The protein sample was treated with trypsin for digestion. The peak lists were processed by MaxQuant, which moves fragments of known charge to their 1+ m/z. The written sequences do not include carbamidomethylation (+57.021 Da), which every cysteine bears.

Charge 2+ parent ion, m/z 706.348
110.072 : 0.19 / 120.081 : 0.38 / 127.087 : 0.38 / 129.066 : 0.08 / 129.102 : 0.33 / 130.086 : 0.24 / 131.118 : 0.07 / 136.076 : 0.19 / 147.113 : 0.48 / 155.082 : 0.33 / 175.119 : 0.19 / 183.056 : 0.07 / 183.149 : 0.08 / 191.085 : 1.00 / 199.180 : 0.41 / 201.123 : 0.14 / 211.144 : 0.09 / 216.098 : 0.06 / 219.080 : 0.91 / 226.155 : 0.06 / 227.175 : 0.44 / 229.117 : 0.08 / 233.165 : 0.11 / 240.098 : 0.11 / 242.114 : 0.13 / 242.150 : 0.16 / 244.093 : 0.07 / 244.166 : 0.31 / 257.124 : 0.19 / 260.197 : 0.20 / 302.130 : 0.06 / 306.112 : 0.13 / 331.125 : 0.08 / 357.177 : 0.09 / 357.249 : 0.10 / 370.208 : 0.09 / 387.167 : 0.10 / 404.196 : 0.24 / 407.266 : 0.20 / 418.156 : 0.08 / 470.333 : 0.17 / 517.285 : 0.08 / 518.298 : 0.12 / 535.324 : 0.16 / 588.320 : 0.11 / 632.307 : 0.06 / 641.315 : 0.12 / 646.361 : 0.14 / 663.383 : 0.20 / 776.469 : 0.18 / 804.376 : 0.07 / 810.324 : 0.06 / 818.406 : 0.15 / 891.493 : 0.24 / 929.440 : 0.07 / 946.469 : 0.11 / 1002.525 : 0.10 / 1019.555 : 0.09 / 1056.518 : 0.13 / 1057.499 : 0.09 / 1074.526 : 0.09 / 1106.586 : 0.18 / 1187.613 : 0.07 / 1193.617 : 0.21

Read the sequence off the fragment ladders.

The precursor at m/z 706.348, charge 2+, has a neutral mass of 1410.681 Da.

y series, C-terminal residue first, counted from water plus a proton (19.018):
y1 147.113: +128.095 = K
y2 260.197: +113.084 = L/I
y3 407.266: +147.069 = F
y4 535.324: +128.058 = Q
y5 663.383: +128.059 = Q
y6 776.469: +113.086 = L/I
y7 891.493: +115.024 = D
y8 1019.555: +128.062 = Q
y9 1106.586: +87.031 = S
y10 1193.617: +87.031 = S
Mass difference, last y ion to MH+: 218.07 = a gap consistent with A + M(+15.99), or M + S

The b-ion series, read from the N-terminus, with a start of 1.007 (one proton):
b2 219.080: +218.073 = a gap consistent with A + M(+15.99), or M + S
b3 306.112: +87.032 = S

From these steps alone: <gap 218.073>SSQDLQQFLK. Each L may be isoleucine.

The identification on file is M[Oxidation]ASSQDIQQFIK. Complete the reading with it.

- M[Oxidation]A: calculated 218.073, observed 218.073
Its calculated mass is 1410.681 Da, and the precursor gives 1410.681.

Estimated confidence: 0.99
Peaks accounted for:
a2	191.09
b2	219.08
y1	147.11
F immonium	120.08
b2-64	155.08
y1-18	129.10
y7	891.49
int. QQF	404.20
y1-17	130.09
y10	1193.62
y3	407.27
y2	260.20
y5	663.38
int. QQ	257.12
y9	1106.59
y6	776.47
y4	535.32
int. IQ	242.15
y5-17	646.36
int. DI-28	201.12
b3-64	242.11
b3	306.11
y4-17	518.30
y8-17	1002.53
int. IQQ	370.21
int. QDI	357.18
y8	1019.56
int. SQD	331.13
int. SSQD	418.16
int. DI	229.12
int. QD	244.09
int. SQ	216.10